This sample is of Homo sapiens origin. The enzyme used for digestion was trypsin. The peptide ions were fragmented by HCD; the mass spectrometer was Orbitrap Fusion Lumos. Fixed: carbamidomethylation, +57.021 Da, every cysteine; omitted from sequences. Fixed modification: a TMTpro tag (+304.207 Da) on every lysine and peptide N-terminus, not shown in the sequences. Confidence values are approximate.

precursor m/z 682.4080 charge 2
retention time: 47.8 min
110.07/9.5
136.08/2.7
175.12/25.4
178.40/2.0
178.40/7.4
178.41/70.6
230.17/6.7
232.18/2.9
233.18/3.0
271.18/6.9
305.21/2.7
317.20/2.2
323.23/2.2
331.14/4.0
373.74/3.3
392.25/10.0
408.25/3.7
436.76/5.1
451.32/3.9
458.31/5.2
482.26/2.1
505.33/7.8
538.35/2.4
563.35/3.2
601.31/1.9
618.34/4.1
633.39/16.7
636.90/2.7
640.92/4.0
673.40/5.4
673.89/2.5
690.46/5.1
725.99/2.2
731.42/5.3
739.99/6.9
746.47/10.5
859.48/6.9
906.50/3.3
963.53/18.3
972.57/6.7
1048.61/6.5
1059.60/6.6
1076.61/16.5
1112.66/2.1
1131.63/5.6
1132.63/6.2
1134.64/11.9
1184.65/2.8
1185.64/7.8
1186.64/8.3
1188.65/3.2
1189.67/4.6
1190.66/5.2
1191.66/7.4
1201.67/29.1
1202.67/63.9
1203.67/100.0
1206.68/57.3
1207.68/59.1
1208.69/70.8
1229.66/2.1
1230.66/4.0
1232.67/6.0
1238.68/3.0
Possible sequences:
#1 SIQLCGLIR 0.99
Modified residues: only the fixed ones | Monoisotopic mass: 1362.7978 Da | Precursor mass error: +2.7 ppm | Taxon: Homo sapiens | Specificity: one end was not made by the enzyme | Order taken from the database: none
Interpreted peaks:
175.12 y1
271.18 y2-NH3
305.21 whole tag
331.14 internal LCG
392.25 b1
458.31 y4
505.33 b2
601.31 y5-NH3
618.34 y5
633.39 b3
673.40 p-H2O^2
673.89 p-NH3^2
731.42 y6
746.47 b4
859.48 y7
906.50 b5
963.53 b6
972.57 y8
1048.61 a7
1076.61 b7